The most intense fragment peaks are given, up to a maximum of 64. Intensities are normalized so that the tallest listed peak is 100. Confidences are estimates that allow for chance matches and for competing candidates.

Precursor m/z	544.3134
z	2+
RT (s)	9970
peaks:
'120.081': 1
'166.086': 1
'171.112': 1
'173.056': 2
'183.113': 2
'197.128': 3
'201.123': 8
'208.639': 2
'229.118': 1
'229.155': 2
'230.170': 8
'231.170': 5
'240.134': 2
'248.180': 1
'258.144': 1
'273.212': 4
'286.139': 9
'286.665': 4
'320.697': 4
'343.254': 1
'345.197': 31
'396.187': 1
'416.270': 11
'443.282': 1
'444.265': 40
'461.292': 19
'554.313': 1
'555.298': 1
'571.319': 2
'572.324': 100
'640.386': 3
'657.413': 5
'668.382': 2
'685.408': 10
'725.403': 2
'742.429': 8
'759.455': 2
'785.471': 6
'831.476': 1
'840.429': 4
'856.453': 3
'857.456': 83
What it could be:
1. [+229.1629]-DVQIGDIV 99%
Precursor mass error: -0.1 ppm; Protein match: Small ribosomal subunit protein uS17 (RPS11, P62280); Protein positions: 119-126; Taxon: Homo sapiens; Precursor neutral mass: 1086.612 Da; Peptide ends: one end was not made by the enzyme; Order not fixed by the main ion series: I7-V8
Peaks accounted for: {"int IG": 171.11, "int GD": 173.06, "int DI-CO": 201.12, "int DI": 229.12, "intact tag": 230.17, "y2": 231.17, "int IGD": 286.14, "b1": 345.20, "a2": 416.27, "b2": 444.27, "b3-H2O": 554.31, "b3-NH3": 555.30, "b3": 572.32, "a4": 657.41, "b4-NH3": 668.38, "b4": 685.41, "b5-NH3": 725.40, "b5": 742.43, "b6-NH3": 840.43, "b6": 857.46}

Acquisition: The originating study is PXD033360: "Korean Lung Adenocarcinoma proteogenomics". The sample material stems from Homo sapiens. Sample conditions: material: lung tissue; clinical group: never-smoker lung adenocarcinoma without EGFR or ALK alteration; extract: tryptic peptides, high-pH reversed-phase fraction, global proteome; fraction: 22. Protease used: trypsin. Precursors were fragmented using HCD; instrument: Q Exactive.